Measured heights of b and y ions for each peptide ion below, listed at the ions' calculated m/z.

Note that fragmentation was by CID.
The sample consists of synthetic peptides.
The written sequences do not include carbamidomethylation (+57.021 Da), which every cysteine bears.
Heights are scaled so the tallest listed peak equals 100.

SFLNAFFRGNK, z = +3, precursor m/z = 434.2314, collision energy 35
235.108:11.0 = b2
348.192:1.0 = b3
477.251:11.0 = y8²⁺
533.793:100.0 = y9²⁺
607.327:2.0 = y10²⁺

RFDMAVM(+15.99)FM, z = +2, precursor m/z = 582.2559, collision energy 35
297.127:33.0 = y2
360.679:1.0 = b6²⁺
419.204:4.0 = b3
434.196:19.0 = b7²⁺
444.162:79.0 = y3
507.730:36.0 = b8²⁺
543.231:17.0 = y4
550.244:22.0 = b4
614.268:6.0 = y5
621.281:18.0 = b5
720.350:100.0 = b6
745.308:3.0 = y6
860.335:2.0 = y7
867.385:68.0 = b7
1014.454:20.0 = b8

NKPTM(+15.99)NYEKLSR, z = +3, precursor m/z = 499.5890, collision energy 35
175.119:10.7 = y1
243.145:7.1 = b2
252.169:2.4 = y4²⁺
262.151:53.6 = y2
294.644:2.4 = b5²⁺
340.198:1.2 = b3
375.235:100.0 = y3
398.222:2.4 = y6²⁺
433.197:2.4 = b7²⁺
441.246:6.0 = b4
455.243:16.7 = y7²⁺
503.330:3.6 = y4
561.766:46.4 = b9²⁺
579.285:3.6 = y9²⁺
588.281:28.6 = b5
618.308:75.0 = b10²⁺
627.811:23.8 = y10²⁺
632.373:4.8 = y5
661.824:14.3 = b11²⁺
691.858:17.9 = y11²⁺
909.479:3.6 = y7
994.430:2.4 = b8

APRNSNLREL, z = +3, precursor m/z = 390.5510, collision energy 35
132.102:7.1 = y1
169.097:2.9 = b2
220.124:2.9 = b4²⁺
261.145:1.4 = y2
263.640:8.6 = b5²⁺
265.668:7.1 = y4²⁺
320.662:37.1 = b6²⁺
322.690:5.7 = y5²⁺
325.198:2.9 = b3
366.206:5.7 = y6²⁺
377.204:17.1 = b7²⁺
417.246:95.7 = y3
439.241:15.7 = b4
455.254:37.1 = b8²⁺
501.278:27.1 = y8²⁺
519.776:40.0 = b9²⁺
526.273:10.0 = b5
530.330:100.0 = y4
549.804:84.3 = y9²⁺
640.316:10.0 = b6
644.373:8.6 = y5